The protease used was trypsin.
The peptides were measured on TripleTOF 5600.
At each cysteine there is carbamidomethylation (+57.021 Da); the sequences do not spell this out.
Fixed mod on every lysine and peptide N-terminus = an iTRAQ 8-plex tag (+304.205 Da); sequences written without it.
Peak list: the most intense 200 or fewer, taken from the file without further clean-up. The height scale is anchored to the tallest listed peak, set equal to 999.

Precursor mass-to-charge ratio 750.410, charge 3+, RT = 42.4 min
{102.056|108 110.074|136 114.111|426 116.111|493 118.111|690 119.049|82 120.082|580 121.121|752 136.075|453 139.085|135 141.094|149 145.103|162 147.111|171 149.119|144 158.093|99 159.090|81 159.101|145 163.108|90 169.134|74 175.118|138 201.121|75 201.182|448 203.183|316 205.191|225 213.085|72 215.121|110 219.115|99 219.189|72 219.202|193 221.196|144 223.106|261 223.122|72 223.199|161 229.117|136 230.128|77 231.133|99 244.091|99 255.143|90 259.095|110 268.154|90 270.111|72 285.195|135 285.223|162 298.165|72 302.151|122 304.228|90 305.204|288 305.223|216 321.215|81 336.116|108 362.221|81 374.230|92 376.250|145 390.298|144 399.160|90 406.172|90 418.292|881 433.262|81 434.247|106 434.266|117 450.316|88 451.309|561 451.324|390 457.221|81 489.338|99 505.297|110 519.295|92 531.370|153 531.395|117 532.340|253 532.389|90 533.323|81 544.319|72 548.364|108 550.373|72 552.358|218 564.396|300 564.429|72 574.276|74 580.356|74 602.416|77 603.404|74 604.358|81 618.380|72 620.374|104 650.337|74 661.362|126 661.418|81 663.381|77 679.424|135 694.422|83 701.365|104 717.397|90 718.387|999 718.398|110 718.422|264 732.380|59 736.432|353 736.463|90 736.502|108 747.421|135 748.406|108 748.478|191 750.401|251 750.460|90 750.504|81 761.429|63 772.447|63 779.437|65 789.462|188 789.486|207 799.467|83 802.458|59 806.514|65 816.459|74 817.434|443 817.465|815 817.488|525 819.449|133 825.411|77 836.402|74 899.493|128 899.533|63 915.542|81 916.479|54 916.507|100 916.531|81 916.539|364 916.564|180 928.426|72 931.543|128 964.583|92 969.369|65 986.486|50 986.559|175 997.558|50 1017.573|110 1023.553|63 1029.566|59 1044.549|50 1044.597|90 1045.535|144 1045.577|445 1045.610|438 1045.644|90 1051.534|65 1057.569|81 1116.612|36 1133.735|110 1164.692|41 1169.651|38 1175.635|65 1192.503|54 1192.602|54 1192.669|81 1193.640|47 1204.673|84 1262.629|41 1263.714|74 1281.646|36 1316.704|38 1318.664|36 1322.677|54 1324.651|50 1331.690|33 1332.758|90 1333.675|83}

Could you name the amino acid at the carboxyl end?
K, that is, lysine.

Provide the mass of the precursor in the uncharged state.
2248.208 Da, the result of (m/z minus 1.00728) times 3.

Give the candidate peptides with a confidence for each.
LNEGVVEFASYGDLK (almost certain)

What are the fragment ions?
- tag reporter, 114.111
- tag reporter, 116.111
- tag reporter, 118.111
- tag reporter, 121.121
- imm. Y, 136.075
- int. YGD, 336.116
- a(1), 390.298
- b(1), 418.292
- y(1), 451.324
- b(2), 532.340
- y(2), 564.396
- y(3)-18, 661.418
- y(3), 679.424
- b(4)-17, 701.365
- b(4), 718.398
- y(4)-18, 718.422
- y(4), 736.463
- b(5)-18, 799.467
- b(5), 817.465
- y(5), 899.493
- y(14)(2+), 916.479
- b(6), 916.539
- y(6), 986.559
- b(7), 1045.577
- y(7), 1057.569
- b(8)-17, 1175.635
- y(8), 1204.673
- y(9), 1333.675

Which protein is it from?
RRM domain-containing protein (SRSF5, A0ABI7Y314), residues 144 to 158.

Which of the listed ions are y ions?
y1, y2, y3, y4, y5, y6, y7, y8, y9 and y14.

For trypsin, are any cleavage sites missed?
Missed sites: 0.

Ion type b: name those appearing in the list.
b1, b2, b4, b5, b6 and b7.